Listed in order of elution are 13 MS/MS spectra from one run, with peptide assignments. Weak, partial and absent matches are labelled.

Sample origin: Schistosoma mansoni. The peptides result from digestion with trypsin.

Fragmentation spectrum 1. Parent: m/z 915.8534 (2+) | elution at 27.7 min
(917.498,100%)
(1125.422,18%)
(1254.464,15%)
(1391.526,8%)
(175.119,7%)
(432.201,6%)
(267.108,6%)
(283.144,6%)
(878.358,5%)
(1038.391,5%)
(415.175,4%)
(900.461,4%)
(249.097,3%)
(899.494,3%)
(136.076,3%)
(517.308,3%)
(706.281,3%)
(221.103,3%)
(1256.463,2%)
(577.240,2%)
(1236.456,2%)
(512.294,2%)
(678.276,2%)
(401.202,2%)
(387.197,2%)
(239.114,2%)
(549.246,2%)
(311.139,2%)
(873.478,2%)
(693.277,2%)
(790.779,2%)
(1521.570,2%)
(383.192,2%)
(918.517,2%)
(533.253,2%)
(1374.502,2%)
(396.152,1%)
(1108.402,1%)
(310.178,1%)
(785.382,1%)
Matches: {"FYEHESC[Carbamidomethyl]GQC[Carbamidomethyl]TPC[Carbamidomethyl]R": 0.99}
Molecular formula: C74H107N23O26S3; Observed mass: 1829.692 Da
Peak labels: {"136.076": "imm(Y)", "175.119": "y1", "283.144": "a2", "311.139": "b2", "396.152": "internal EHE", "415.175": "y3-17", "432.201": "y3", "533.253": "y4", "549.246": "a4", "577.240": "b4", "693.277": "y5", "706.281": "b5", "878.358": "y7", "1038.391": "y8", "1108.402": "y9-17", "1125.422": "y9", "1236.456": "y10-18", "1254.464": "y10", "1374.502": "y11-17", "1391.526": "y11"}

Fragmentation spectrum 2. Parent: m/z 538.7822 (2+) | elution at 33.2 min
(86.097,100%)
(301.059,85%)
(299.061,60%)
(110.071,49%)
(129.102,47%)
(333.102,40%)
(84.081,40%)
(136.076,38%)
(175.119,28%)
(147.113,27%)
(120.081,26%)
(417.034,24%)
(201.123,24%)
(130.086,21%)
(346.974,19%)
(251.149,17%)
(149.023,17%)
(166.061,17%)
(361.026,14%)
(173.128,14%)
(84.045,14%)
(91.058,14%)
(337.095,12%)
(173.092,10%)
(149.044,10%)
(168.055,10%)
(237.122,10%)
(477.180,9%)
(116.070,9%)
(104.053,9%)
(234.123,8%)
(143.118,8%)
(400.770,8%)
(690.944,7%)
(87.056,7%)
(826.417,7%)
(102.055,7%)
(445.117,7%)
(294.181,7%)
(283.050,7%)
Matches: {"IHMVSSQFK": 0.90}
Molecular formula: C48H77N13O13S; Observed mass: 1075.550 Da
Peak labels: {"84.045": "imm(Q-17)", "84.081": "imm(K-17)", "86.097": "imm(L/I)", "104.053": "imm(M)", "110.071": "imm(H)", "120.081": "imm(F)", "129.102": "y1-18", "130.086": "y1-17", "147.113": "y1", "251.149": "b2", "294.181": "y2", "826.417": "y7"}

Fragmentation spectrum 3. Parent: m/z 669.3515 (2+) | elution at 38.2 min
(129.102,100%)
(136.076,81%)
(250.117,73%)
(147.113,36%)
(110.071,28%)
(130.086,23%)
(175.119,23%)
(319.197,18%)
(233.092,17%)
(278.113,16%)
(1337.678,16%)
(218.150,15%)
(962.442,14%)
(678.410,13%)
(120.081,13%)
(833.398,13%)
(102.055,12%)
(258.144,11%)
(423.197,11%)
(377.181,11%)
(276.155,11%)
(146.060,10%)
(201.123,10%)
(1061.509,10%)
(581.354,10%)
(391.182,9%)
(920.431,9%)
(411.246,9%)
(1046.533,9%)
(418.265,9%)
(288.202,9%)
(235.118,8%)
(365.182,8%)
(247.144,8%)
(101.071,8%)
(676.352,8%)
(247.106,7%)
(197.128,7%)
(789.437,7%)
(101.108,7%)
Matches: {"KYEQLEEVTAK": 0.99}
Molecular formula: C59H96N14O21; Observed mass: 1336.688 Da
Peak labels: {"101.071": "imm(Q)", "101.108": "a1", "102.055": "imm(E)", "129.102": "y1-18", "130.086": "y1-17", "136.076": "imm(Y)", "147.113": "y1", "201.123": "y2-17", "218.150": "y2", "319.197": "y3", "418.265": "y4", "676.352": "y6", "789.437": "y7", "920.431": "b7", "1046.533": "y9"}
Another precursor seems to contribute: NYVETNNLDEK (2+, m/z 669.81): y2 276.155, b2 278.113, b3 377.181, y3 391.182, y7 833.398, y8 962.442, y9 1061.509

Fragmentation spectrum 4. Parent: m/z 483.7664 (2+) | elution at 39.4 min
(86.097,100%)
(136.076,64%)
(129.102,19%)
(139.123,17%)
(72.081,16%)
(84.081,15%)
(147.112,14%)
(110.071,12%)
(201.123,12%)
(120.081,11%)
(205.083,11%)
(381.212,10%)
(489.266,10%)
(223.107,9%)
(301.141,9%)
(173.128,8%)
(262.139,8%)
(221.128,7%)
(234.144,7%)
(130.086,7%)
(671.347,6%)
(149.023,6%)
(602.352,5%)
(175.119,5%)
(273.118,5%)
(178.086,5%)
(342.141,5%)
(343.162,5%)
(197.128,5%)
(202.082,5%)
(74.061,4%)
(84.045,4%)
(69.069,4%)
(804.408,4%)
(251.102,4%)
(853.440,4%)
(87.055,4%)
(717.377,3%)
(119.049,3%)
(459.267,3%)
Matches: {"ISNSAIFSK": 0.99}
Molecular formula: C43H71N11O14; Observed mass: 965.518 Da
Peak labels: {"84.081": "imm(K-17)", "86.097": "imm(L/I)", "87.055": "imm(N)", "120.081": "imm(F)", "129.102": "y1-18", "130.086": "y1-17", "147.112": "y1", "173.128": "a2", "201.123": "b2", "234.144": "y2", "273.118": "internal NSA", "381.212": "y3", "853.440": "y8"}

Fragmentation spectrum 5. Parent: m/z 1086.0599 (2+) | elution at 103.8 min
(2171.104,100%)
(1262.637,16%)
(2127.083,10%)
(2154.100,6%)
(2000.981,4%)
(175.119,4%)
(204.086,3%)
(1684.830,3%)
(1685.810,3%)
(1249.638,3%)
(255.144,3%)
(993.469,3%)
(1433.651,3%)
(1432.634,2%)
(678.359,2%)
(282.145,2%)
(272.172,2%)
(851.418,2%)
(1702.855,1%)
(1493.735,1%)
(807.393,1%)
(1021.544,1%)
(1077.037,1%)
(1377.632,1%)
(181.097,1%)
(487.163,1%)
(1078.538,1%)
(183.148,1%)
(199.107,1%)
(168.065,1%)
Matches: {"GLPTTPINDLRGEEAATYPR": 0.90}
Molecular formula: C94H151N27O32; Observed mass: 2170.105 Da
Peak labels: {"175.119": "y1", "255.144": "y2-17", "272.172": "y2", "678.359": "y6", "807.393": "y7", "851.418": "y15^2", "993.469": "y9", "1077.037": "p-18^2", "1262.637": "y11", "1493.735": "b14", "1684.830": "y15-17", "2000.981": "y18", "2171.104": "p"}

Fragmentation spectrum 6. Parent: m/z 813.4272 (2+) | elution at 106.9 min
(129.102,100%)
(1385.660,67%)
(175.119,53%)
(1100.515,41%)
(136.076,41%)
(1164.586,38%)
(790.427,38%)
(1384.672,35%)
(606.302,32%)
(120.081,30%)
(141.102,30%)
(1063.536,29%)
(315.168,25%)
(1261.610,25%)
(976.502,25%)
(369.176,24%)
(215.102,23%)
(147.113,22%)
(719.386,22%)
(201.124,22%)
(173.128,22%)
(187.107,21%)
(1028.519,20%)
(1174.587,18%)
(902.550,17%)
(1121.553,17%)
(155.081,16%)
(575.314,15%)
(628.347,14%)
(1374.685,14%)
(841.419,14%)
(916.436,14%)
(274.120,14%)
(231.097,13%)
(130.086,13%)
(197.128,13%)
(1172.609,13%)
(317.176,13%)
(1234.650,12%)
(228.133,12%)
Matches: {"LKGYTSWAIGLTC[Carbamidomethyl]R": 0.95}
Molecular formula: C73H116N20O20S; Observed mass: 1624.840 Da
Peak labels: {"136.076": "imm(Y)", "175.119": "y1", "606.302": "y5", "719.386": "y6", "790.427": "y7", "976.502": "y8", "1063.536": "y9", "1164.586": "y10", "1384.672": "y12"}

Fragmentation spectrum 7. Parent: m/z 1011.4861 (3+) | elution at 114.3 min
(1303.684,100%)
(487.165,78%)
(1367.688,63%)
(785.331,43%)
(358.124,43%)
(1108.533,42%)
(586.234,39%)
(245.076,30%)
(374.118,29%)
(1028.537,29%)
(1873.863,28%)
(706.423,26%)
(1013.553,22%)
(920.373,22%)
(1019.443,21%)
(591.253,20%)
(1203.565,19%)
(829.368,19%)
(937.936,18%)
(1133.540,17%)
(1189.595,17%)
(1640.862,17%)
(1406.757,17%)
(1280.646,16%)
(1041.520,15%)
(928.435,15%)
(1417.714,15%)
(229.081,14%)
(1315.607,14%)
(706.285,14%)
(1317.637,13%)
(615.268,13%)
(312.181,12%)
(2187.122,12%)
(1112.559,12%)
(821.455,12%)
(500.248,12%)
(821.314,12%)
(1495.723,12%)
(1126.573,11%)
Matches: {"VSDTESYPVLM[Oxidation]GELQPSGNM[Oxidation]QAQIIHR": 0.60}
Observed mass: 3031.436 Da
Peak labels: {"312.181": "y2", "1126.573": "y9", "1303.684": "y12-64", "1367.688": "y12", "1495.723": "y13", "2187.122": "y20-64"}

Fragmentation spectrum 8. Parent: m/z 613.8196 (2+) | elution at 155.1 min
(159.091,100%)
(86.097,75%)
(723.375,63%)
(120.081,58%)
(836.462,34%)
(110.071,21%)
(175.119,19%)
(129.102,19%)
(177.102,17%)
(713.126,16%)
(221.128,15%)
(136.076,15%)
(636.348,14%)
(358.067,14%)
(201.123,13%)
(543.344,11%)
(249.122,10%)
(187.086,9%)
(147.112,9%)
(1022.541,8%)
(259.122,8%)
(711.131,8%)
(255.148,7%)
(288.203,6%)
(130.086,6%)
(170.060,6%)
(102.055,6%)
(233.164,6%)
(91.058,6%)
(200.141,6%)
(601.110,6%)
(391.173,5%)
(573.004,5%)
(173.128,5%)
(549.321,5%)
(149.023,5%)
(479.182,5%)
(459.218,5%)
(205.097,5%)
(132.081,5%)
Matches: {"GFWLSSFNLR": 0.99}
Molecular formula: C59H83N15O14; Observed mass: 1225.625 Da
Peak labels: {"86.097": "imm(L/I)", "120.081": "imm(F)", "159.091": "imm(W)", "173.128": "internal LS-28", "175.119": "y1", "177.102": "a2", "187.086": "b2-18", "201.123": "internal LS", "205.097": "b2", "288.203": "y2", "391.173": "b3", "636.348": "y5", "723.375": "y6", "836.462": "y7", "1022.541": "y8"}

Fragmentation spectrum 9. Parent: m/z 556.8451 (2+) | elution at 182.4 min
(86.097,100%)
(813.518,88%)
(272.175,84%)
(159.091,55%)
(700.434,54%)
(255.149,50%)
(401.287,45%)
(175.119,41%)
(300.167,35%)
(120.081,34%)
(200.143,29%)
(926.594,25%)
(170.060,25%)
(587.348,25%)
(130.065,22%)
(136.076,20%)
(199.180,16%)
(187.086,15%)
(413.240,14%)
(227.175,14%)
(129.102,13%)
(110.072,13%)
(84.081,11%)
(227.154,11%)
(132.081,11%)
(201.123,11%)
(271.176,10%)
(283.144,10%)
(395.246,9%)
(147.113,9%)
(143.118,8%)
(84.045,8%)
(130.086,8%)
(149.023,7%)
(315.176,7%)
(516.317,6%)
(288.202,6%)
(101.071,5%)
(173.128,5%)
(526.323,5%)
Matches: {"WLILADILR": 0.99}
Molecular formula: C54H89N13O12; Observed mass: 1111.676 Da
Peak labels: {"86.097": "imm(L/I)", "159.091": "imm(W)", "175.119": "y1", "199.180": "internal LI-28", "227.175": "internal LI", "271.176": "y2-17", "272.175": "a2", "288.202": "y2", "300.167": "b2", "395.246": "b3-18", "401.287": "y3", "413.240": "internal ILAD", "516.317": "y4", "587.348": "y5", "700.434": "y6", "813.518": "y7", "926.594": "y8"}

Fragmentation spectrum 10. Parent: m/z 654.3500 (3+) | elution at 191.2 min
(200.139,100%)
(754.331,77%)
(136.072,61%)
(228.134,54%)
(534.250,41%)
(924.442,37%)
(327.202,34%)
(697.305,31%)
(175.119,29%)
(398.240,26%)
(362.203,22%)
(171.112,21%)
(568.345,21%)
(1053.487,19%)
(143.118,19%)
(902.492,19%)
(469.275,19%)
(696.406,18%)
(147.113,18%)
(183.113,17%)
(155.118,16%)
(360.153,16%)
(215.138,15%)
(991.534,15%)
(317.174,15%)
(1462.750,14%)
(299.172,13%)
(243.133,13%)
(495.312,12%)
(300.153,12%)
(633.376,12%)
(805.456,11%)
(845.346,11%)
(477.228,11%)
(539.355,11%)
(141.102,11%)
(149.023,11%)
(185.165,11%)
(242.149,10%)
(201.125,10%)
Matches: {"NIVAVAAGVIEGLGYGDNTK": 0.99}
Molecular formula: C86H141N23O29; Observed mass: 1960.028 Da
Peak labels: {"143.118": "internal VA-28", "147.113": "y1", "171.112": "internal VA", "200.139": "a2", "215.138": "internal IE-28", "228.134": "b2", "242.149": "internal AVA", "243.133": "internal IE", "299.172": "internal VAAG", "300.153": "internal IEG", "327.202": "b3", "362.203": "y3", "398.240": "b4", "477.228": "y4", "534.250": "y5", "568.345": "b6", "696.406": "b8", "697.305": "y6", "754.331": "y7", "924.442": "y9", "1053.487": "y10"}

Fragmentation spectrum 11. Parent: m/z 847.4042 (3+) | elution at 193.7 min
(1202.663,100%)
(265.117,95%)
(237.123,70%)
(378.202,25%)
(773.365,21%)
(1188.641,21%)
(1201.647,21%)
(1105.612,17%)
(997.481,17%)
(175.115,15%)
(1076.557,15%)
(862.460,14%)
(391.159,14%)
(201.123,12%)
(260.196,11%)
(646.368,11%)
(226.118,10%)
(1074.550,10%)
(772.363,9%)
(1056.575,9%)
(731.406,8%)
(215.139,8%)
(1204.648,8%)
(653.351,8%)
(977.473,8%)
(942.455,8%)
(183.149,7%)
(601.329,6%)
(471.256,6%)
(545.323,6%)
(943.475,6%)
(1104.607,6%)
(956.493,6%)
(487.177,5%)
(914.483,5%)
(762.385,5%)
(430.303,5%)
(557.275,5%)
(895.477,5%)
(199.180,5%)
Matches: {"SLFSC[Carbamidomethyl]AIGTSFVC[Carbamidomethyl]LSEQTYELK": 0.60}
Observed mass: 2539.191 Da
Peak labels: {"201.123": "b2", "260.196": "y2", "653.351": "y5", "997.481": "y8"}
Another precursor seems to contribute: TYILPPLYWDGLLK (2+, m/z 846.48): b2 265.117, b3 378.202, y4 430.303, y6 731.406, y9 1104.607

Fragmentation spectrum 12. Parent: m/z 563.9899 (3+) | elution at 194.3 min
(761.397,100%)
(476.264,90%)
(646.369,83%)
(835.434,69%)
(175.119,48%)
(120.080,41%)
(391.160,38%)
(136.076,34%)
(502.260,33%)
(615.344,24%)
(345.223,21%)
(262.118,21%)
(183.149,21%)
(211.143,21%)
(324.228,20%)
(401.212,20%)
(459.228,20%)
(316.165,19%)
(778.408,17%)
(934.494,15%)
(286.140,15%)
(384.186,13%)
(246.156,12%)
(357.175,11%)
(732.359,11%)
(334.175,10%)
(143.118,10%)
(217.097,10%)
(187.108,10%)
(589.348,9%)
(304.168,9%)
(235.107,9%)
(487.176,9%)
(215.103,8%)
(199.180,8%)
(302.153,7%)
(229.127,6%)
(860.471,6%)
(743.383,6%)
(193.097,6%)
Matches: {"FSVVPILVGYLTPER": 0.99}
Molecular formula: C81H128N18O21; Observed mass: 1688.948 Da
Peak labels: {"120.080": "imm(F)", "136.076": "imm(Y)", "175.119": "y1", "183.149": "internal PI-28", "187.108": "internal SV", "211.143": "internal PI", "217.097": "b2-18", "235.107": "b2", "316.165": "b3-18", "324.228": "internal PIL", "334.175": "b3", "384.186": "y3-17", "401.212": "y3", "502.260": "y4", "615.344": "y5", "778.408": "y6", "835.434": "y7", "934.494": "y8"}
Another precursor seems to contribute: FNEILDVVDGIMVAR (3+, m/z 564.30): y2 246.156, b2 262.118, y3 345.223, b3 391.160, y4 476.264, y5 589.348, y6 646.369, b6 732.359, y7 761.397

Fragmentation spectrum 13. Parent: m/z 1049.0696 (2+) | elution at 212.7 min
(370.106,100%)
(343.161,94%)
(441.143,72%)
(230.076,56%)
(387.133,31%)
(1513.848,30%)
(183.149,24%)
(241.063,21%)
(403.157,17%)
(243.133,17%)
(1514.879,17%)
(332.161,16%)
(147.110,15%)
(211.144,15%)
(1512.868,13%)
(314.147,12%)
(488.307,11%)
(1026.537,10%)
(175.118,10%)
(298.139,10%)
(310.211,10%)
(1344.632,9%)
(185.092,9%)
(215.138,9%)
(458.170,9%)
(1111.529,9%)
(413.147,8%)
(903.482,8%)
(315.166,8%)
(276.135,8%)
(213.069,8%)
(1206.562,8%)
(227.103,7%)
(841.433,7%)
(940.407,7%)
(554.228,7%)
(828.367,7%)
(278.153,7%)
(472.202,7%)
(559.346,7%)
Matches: {"NDILEPIVSTLDDLALEVK": 0.90}
Molecular formula: C93H157N21O33; Observed mass: 2096.125 Da
Peak labels: {"147.110": "y1", "230.076": "b2", "310.211": "internal PIV", "315.166": "a3", "343.161": "b3", "488.307": "y4", "559.346": "y5", "1512.868": "y14"}